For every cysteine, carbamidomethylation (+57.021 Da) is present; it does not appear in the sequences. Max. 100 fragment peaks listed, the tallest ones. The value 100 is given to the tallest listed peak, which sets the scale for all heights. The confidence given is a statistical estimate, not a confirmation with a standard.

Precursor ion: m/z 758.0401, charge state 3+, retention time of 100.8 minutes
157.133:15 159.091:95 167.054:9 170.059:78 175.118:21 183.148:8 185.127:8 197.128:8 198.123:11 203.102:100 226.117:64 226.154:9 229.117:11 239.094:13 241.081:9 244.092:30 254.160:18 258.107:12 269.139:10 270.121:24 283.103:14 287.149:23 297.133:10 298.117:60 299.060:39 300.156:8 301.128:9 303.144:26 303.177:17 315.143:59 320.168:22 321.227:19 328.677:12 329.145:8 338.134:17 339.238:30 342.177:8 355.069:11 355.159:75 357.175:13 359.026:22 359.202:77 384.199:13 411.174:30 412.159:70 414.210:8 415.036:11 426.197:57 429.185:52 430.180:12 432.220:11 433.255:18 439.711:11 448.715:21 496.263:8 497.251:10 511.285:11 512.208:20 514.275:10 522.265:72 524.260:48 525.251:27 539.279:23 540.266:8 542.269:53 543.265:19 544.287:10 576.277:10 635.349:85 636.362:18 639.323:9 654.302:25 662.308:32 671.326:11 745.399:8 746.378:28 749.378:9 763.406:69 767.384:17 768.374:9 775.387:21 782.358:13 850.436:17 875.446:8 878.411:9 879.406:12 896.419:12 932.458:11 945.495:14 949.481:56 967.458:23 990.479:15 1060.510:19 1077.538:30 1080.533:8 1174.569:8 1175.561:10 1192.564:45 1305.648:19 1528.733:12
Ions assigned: 203.102 [y2 +PS], 359.202 [y3 +R], 522.265 [y4 +Y], 635.349 [y5 +L], 763.406 [y6 +Q], 949.481 [y7 +W], 1077.538 [y8 +Q], 539.279 [y8²⁺], 1192.564 [y9 +D], 1305.648 [y10 +I], 315.143 [b2 +QW], 429.185 [b3 +N], 542.269 [b4 +L], 639.323 [b5 +P], 767.384 [b6 +Q], 896.419 [b7 +E], 967.458 [b8 +A], 1080.533 [b9 +I], 342.177 [y3-NH3], 745.399 [y6-H2O], 746.378 [y6-NH3], 932.458 [y7-NH3], 1060.510 [y8-NH3], 1174.569 [y9-H2O], 297.133 [b2-H2O], 298.117 [b2-NH3], 411.174 [b3-H2O], 412.159 [b3-NH3], 524.260 [b4-H2O], 749.378 [b6-H2O], 878.411 [b7-H2O], 879.406 [b7-NH3], 287.149 [a2], 514.275 [a4], 157.133 [internal-AI-CO], 185.127 [internal-AI], 198.123 [internal-PQ-CO], 226.117 [internal-PQ], 229.117 [internal-ID], 244.092 [internal-DQ], 254.160 [internal-RP], 258.107 [internal-QE], 300.156 [internal-AID], 301.128 [internal-WN], 320.168 [internal-YR], 329.145 [internal-QEA], 355.159 [internal-PQE], 357.175 [internal-IDQ], 414.210 [internal-WNL], 426.197 [internal-PQEA], 433.255 [internal-LYR], 654.302 [internal-PQEAID], 159.091 [imm. W]
Suggested sequence: QWNLPQEAIDQWQLYRPS
Confidence: firm
Elemental formula: C104H150N28O30
Calculated monoisotopic mass: 2271.1073 Da
Mass error: -3.9 ppm
Cleavages seen: 15 of 17
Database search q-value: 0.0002
Protein: Gamma-glutamylcyclotransferase (NITMOv2_1740, A0A0K2GB37)
Location: 130-147
Organism: Nitrospira moscoviensis
Stretches of unproven order: Q1-W2, P17-S18

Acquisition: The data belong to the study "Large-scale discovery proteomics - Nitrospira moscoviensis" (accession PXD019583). Organism(s): Nitrospira moscoviensis. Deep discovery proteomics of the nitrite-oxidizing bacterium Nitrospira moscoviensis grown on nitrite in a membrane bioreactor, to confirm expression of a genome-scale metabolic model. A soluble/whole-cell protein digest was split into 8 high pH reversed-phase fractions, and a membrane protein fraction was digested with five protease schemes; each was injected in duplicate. Proteolysis was carried out with trypsin. The spectra were recorded on Q Exactive.